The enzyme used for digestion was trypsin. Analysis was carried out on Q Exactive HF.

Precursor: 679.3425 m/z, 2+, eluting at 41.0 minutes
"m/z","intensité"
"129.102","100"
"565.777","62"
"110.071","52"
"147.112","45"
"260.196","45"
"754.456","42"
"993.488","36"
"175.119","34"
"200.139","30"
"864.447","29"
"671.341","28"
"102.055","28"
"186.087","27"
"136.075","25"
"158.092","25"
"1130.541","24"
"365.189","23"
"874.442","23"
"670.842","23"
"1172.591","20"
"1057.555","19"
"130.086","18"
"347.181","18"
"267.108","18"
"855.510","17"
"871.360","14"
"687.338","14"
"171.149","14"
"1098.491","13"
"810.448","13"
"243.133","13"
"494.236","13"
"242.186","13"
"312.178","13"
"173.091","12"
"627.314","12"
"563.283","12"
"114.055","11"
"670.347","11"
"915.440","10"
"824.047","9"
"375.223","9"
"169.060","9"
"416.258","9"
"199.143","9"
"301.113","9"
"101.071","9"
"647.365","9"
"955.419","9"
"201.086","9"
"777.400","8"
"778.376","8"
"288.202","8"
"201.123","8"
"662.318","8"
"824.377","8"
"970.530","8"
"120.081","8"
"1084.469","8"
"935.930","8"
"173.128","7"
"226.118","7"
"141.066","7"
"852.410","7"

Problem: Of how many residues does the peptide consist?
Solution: It contains 12 residues.

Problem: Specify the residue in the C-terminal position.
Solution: K, lysine.

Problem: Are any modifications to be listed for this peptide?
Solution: No, nothing to report.

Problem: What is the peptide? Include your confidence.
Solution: NLHESTLGMDLK [99%]

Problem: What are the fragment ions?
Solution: {"y1": 147.11, "y2": 260.20, "y3": 375.22, "y5": 563.28, "y8": 864.45, "y9": 993.49, "y10": 1130.54, "y10^2+": 565.78, "b3": 365.19, "b4": 494.24, "b8": 852.41, "b10": 1098.49, "y1-H2O": 129.10, "y1-NH3": 130.09, "y2-H2O": 242.19, "b3-H2O": 347.18, "b7-NH3": 778.38, "a2": 200.14, "int. HE": 267.11, "E immonium": 102.06, "H immonium": 110.07}

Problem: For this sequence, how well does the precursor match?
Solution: m/z calculated: 679.3427. Resulting error: -0.2 ppm.

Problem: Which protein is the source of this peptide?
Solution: 60S ribosomal protein L29 (100115975, A0A7M7G7N2), residues 27 to 38.

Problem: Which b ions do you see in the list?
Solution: b3, b4, b8 and b10.